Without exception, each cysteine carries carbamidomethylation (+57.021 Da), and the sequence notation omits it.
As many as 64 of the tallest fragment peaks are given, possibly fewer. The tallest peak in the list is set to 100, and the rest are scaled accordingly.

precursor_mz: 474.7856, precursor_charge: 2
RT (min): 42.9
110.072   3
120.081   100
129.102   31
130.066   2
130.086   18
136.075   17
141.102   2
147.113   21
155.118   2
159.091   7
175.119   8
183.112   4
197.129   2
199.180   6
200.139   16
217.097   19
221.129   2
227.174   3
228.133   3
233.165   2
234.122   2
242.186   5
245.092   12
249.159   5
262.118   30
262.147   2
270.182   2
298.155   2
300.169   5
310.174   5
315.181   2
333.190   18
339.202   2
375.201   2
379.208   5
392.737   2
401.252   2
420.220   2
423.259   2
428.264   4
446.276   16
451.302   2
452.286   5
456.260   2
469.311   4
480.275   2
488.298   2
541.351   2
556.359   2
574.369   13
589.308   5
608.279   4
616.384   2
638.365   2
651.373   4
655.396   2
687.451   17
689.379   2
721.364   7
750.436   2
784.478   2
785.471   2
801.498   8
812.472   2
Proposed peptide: FNIKLWK - high
Chemical formula: C48H73N11O9; Theoretical neutral mass: 947.5593 Da; Mass error: -2.8 ppm; Measured neutral mass: 947.557 Da; Order taken from the database: none
Peaks accounted for:
Imm-F 120.081
y1-H2O 129.102
y1-NH3 130.086
y1 147.113
Imm-W 159.091
internal NI-CO 200.139
internal NI 228.133
a2 234.122
internal IK 242.186
b2-NH3 245.092
b2 262.118
internal LW 300.169
y2-H2O 315.181
y2 333.190
b3 375.201
y6-NH3^2+ 392.737
y6^2+ 401.252
y3-H2O 428.264
y3 446.276
internal NIKL 469.311
internal IKLW 541.351
y4-H2O 556.359
y4 574.369
b5 616.384
y5 687.451
y6-NH3 784.478
y6 801.498

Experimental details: Sampled organism(s): Homo sapiens. Digestion: trypsin. Fragmentation method: HCD.